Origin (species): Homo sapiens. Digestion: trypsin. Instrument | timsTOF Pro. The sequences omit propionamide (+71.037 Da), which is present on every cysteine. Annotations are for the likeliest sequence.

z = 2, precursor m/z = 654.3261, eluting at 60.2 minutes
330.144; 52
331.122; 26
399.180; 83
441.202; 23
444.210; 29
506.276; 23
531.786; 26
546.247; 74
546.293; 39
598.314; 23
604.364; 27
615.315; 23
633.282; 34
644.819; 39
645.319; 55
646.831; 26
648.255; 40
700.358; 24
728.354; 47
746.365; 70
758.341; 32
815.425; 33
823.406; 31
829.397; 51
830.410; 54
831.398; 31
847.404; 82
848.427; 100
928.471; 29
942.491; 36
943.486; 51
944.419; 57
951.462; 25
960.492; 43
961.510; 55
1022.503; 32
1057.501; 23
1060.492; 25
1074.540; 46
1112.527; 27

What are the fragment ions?
399.18: b3
546.25: b4
633.28: b5
746.37: b6
847.40: b7
960.49: b8
1074.54: b9
330.14: y3-H2O
331.12: y3-NH3
444.21: y4-NH3
728.35: b6-H2O
829.40: b7-H2O
942.49: b8-H2O
943.49: b8-NH3
1057.50: b9-NH3
645.32: parent-H2O++

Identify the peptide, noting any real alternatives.
FNHFSLTLNTN (confidence 99%)